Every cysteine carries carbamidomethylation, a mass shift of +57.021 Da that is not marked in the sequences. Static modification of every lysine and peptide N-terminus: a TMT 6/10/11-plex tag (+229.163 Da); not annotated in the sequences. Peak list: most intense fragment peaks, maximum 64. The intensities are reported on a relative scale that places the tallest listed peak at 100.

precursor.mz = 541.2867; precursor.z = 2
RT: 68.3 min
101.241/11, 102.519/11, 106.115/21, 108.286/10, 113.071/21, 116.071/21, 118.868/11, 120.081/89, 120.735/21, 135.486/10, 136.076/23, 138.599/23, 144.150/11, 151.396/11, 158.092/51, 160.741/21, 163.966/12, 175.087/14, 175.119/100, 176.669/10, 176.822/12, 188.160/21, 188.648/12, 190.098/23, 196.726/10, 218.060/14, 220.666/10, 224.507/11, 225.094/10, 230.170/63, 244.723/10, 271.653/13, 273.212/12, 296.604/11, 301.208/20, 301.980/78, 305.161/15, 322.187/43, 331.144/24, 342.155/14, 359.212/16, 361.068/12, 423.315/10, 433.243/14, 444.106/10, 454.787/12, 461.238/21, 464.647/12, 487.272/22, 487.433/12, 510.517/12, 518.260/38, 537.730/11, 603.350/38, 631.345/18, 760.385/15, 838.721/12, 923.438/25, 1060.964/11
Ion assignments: 175.119 y1, 322.187 y2, 301.208 b1, 461.238 b2, 518.260 b3, 631.345 b4, 760.385 b5, 158.092 y1-NH3, 305.161 y2-NH3, 273.212 a1, 433.243 a2, 603.350 a4, 331.144 internal CGL, 120.081 F immonium, 230.170 intact tag
Proposed peptide: ACGLEFR
Confidence: 0.98
Molecular formula: C44[13C]4H77N12[15N]O13S | Theoretical neutral mass: 1080.5589 Da | Error: -0.1 ppm | Share of listed intensity explained: 45% | Backbone bonds with an ion: 6 of 6 | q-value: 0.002 | Residues the ladder does not order: none

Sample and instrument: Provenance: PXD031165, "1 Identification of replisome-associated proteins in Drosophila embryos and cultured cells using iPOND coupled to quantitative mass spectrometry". The sample is from Drosophila melanogaster. Recorded for this sample: material: whole embryos; time: 3-5 h after egg laying (post-MZT); extract: iPOND streptavidin pull-down of EdU-labelled nascent chromatin; multiplexed conditions: EdU pulse and thymidine chase replicates. Digestion enzyme: trypsin. Tandem mass spectra were obtained by HCD.